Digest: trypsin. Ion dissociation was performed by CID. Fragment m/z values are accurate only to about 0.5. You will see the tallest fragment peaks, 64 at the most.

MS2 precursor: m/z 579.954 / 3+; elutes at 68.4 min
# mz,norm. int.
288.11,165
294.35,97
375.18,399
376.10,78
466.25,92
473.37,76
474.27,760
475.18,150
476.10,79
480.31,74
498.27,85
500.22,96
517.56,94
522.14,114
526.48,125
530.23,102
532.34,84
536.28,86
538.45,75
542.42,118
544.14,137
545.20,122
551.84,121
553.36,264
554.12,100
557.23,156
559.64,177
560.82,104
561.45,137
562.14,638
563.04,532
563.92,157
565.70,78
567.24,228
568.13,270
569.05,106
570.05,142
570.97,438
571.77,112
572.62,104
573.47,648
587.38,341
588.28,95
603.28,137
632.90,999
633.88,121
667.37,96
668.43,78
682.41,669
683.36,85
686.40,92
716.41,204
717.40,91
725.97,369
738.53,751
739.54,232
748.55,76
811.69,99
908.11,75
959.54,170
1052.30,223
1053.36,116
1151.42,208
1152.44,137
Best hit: AAEAC[Carbamidomethyl]EEFSGVLVSLR, 0.90
Elemental formula: C74H120N20O26S
Ion assignments: b12 2+ at 632.90, y4 at 474.27, b13 2+ at 682.41, y3 at 375.18, b14 2+ at 725.97, y5 at 587.38, b11-H2O 2+ at 567.24, b10 at 1052.30, b11 at 1151.42, y9-H2O at 959.54, y2 at 288.11, b11 isotope at 1152.44, b10 isotope at 1053.36, y5 2+ at 294.35, y5 isotope at 588.28, y6 at 686.40, b9 2+ at 498.27, y3 isotope at 376.10, y9-H2O 2+ at 480.31